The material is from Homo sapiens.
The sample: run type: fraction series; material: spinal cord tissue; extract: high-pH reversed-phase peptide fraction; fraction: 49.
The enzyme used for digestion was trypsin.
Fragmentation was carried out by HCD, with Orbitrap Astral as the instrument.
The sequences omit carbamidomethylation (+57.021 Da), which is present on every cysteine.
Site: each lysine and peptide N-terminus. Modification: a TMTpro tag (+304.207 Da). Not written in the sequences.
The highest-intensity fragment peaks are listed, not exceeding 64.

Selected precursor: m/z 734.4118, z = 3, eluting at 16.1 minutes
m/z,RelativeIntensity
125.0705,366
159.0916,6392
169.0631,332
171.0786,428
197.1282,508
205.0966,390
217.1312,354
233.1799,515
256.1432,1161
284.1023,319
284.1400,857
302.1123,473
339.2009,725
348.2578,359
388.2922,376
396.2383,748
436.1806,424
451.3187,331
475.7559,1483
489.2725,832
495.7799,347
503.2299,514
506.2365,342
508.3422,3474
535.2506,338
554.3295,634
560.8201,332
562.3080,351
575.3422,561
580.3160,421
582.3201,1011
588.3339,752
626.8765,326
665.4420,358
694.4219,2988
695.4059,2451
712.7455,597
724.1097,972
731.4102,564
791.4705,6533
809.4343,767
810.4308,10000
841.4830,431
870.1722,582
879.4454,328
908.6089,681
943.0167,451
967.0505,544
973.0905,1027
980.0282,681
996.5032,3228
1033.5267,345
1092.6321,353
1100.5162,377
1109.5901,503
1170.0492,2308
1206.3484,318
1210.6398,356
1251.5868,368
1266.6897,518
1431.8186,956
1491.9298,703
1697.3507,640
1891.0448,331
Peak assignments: 810.4308 -> b4, 791.4705 -> y4, 159.0916 -> Imm-W, 508.3422 -> y2, 996.5032 -> b5, 694.4219 -> y3, 695.4059 -> b3, 256.1432 -> internal PW-CO, 582.3201 -> b2, 284.1400 -> internal PW, 396.2383 -> y4++, 339.2009 -> y3-NH3++, 554.3295 -> a2, 1109.5901 -> b6, 302.1123 -> internal DW, 1210.6398 -> b7, 1092.6321 -> y7, 451.3187 -> y1
Putative peptide: NYLDWLTSIPWGK (prob. 99%)
Elemental formula: C93[13C]14H159N19[15N]4O26 | Mass error: -1.9 ppm | Backbone bonds with an ion: 10 of 12 | Protein's organism: Homo sapiens | Observed mass: 2200.214 Da